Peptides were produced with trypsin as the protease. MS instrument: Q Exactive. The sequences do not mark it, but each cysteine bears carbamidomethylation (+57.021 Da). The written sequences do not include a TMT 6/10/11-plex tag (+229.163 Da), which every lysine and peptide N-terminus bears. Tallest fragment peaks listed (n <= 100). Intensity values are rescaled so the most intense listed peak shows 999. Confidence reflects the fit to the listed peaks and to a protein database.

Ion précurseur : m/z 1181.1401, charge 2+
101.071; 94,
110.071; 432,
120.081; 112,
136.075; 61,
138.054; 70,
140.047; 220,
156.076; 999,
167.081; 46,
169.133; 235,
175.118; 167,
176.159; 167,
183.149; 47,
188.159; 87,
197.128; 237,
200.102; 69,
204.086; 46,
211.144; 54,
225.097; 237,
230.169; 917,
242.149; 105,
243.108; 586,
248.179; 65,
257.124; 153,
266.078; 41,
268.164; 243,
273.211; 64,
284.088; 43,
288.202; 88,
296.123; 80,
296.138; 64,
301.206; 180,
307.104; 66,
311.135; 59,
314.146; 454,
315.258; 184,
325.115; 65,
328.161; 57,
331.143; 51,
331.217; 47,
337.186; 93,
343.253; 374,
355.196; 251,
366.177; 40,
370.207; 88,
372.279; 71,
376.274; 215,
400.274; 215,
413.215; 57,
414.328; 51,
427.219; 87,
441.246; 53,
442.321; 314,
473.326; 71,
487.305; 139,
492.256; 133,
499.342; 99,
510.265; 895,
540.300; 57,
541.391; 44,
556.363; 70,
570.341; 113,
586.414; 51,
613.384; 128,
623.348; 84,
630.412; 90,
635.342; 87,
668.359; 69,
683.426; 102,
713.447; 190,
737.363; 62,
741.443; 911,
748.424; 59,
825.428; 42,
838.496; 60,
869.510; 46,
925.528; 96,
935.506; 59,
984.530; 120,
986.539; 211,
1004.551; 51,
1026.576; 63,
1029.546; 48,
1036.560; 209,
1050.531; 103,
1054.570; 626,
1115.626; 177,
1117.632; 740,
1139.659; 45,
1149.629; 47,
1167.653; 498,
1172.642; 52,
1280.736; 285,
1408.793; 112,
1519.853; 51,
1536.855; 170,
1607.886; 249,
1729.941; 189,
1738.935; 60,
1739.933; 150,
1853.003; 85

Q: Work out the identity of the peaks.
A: Imm-Q at 101.071, Imm-H at 110.071, y1+ at 156.076, internal PV-CO at 169.133, internal LP-CO at 183.149, internal PV at 197.128, internal QA at 200.102, internal LP at 211.144, y2-H2O+ at 225.097, intact tag at 230.169, internal LQ at 242.149, y2+ at 243.108, internal QQ at 257.124, internal PVA at 268.164, y3-H2O+ at 296.138, y3+ at 314.146, a1+ at 315.258, internal QQA at 328.161, internal QAM at 331.143, b1+ at 343.253, internal PVAS at 355.196, internal LQQ at 370.207, y4+ at 413.215, a2+ at 414.328, internal PSEI at 427.219, internal LQQA at 441.246, b2+ at 442.321, y5-H2O+ at 492.256, b3+ at 499.342, y5+ at 510.265, internal PSEIL at 540.300, b4+ at 556.363, b5+ at 613.384, y6+ at 623.348, internal PSEILQ at 668.359, a6+ at 713.447, b6+ at 741.443, y8+ at 825.428, b7+ at 838.496, b8+ at 925.528, a9+ at 1026.576, b9-H2O+ at 1036.560, b9+ at 1054.570, a10+ at 1139.659, b10+ at 1167.653, b11+ at 1280.736, b12+ at 1408.793, b13+ at 1536.855, b14+ at 1607.886, b15+ at 1738.935

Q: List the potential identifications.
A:
1. LVGGGQPSEILQQAMLPVASH (confident, 99%)

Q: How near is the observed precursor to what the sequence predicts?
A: The mass error is -2.9 ppm, as the calculated m/z is 1181.1435.

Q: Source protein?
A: Peptidase S1 domain-containing protein (NEMVEDRAFT_v1g2158, A7SZF8), residues 142 to 162.

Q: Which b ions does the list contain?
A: b1, b2, b3, b4, b5, b6, b7, b8, b9, b10, b11, b12, b13, b14 and b15.

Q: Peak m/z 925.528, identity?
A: mz=925.528; ion=b8+; description=the first 8 residues (LVGGGQPS), charge 1+